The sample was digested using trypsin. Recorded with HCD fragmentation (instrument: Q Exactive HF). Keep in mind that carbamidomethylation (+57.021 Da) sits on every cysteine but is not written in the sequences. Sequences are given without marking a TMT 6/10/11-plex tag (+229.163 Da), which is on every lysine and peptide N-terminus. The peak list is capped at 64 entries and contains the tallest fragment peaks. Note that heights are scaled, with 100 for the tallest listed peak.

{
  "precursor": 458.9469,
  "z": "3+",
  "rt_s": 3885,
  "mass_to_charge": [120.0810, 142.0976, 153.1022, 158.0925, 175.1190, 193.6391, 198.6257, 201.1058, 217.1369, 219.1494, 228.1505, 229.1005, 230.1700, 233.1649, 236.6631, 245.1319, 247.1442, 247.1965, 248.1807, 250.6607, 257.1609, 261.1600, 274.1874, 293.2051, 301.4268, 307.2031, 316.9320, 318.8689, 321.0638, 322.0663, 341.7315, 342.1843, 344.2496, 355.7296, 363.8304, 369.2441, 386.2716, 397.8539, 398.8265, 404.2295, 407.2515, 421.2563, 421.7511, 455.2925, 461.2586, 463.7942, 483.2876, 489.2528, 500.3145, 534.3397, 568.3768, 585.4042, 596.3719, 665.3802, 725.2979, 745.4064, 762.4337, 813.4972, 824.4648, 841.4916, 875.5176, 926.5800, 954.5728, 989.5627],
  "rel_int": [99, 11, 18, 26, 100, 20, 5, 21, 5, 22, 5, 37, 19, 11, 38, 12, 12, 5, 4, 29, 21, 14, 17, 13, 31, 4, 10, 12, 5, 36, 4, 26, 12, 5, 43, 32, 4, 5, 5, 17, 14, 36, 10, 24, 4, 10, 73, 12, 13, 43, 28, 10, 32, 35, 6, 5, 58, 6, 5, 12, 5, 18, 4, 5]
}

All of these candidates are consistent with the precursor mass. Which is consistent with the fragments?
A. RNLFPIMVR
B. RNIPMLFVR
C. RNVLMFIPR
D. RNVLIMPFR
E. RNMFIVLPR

B = RNIPMLFVR. Series b and y, matched ions: 10 for A, 16 for B, 7 for C, 7 for D and 7 for E.

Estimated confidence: 0.99
Peak assignments: imm. F at 120.08, y1-NH3 at 158.09, y1 at 175.12, b1^2+ at 193.64, int. PM-CO at 201.11, int. ML-CO at 217.14, int. FV-CO at 219.15, int. PM at 229.10, whole tag at 230.17, int. LF-CO at 233.16, int. ML at 245.13, int. FV at 247.14, b2^2+ at 250.66, y2-NH3 at 257.16, int. LF at 261.16, y2 at 274.19, b3^2+ at 307.20, int. IPM at 342.18, b4^2+ at 355.73, b1 at 386.27, y3-NH3 at 404.23, y3 at 421.26, b2-NH3 at 483.29, int. PMLF at 489.25, b2 at 500.31, y4 at 534.34, a3 at 585.40, b3-NH3 at 596.37, y5 at 665.38, y6-NH3 at 745.41, y6 at 762.43, a5 at 813.50, b5-NH3 at 824.46, b5 at 841.49, y7 at 875.52, a6 at 926.58, b6 at 954.57, y8 at 989.56